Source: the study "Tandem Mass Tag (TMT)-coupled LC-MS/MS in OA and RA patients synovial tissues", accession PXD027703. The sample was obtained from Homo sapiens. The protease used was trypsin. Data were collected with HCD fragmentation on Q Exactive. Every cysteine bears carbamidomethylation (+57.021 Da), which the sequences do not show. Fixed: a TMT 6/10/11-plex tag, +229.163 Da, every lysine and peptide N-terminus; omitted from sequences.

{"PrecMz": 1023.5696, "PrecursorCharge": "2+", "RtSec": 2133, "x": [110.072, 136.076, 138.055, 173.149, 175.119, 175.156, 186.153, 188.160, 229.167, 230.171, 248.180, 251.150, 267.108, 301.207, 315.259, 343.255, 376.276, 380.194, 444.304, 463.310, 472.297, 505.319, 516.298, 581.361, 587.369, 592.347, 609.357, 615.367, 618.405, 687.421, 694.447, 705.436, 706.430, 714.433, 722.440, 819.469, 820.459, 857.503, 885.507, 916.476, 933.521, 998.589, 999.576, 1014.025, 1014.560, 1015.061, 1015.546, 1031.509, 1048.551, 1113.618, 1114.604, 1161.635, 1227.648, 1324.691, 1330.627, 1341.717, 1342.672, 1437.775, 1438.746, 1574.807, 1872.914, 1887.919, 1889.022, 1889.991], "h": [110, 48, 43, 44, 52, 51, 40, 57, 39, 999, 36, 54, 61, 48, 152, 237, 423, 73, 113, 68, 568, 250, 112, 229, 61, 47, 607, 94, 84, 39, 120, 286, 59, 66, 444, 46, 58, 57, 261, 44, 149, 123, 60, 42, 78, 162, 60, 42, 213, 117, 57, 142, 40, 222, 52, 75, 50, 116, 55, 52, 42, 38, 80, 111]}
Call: LEHLYLN[+0.9840]NNSIEK (high)
Chemical formula: C86[13C]8H150N20[15N]2O28
Explained intensity: 79%
Backbone bonds with an ion: 12 of 12
Protein match: Prolargin (PRELP, P51888)
Position in protein: 313-325
Measured neutral mass: 2045.125 Da
Residues whose order the peaks leave open: none
Identified fragments: 110.072 -> imm(H); 136.076 -> imm(Y); 230.171 -> intact tag; 251.150 -> int. HL; 267.108 -> int. EH; 315.259 -> a1; 343.255 -> b1; 376.276 -> y1; 380.194 -> int. EHL; 444.304 -> a2; 472.297 -> b2; 505.319 -> y2; 581.361 -> a3; 609.357 -> b3; 618.405 -> y3; 687.421 -> y4-H2O; 694.447 -> a4; 705.436 -> y4; 722.440 -> b4; 819.469 -> y5; 885.507 -> b5; 933.521 -> y6; 998.589 -> b6; 1014.560 -> prec-H2O++; 1015.061 -> prec-NH3++; 1031.509 -> y7-NH3; 1048.551 -> y7; 1113.618 -> b7; 1161.635 -> y8; 1227.648 -> b8; 1324.691 -> y9; 1341.717 -> b9; 1437.775 -> y10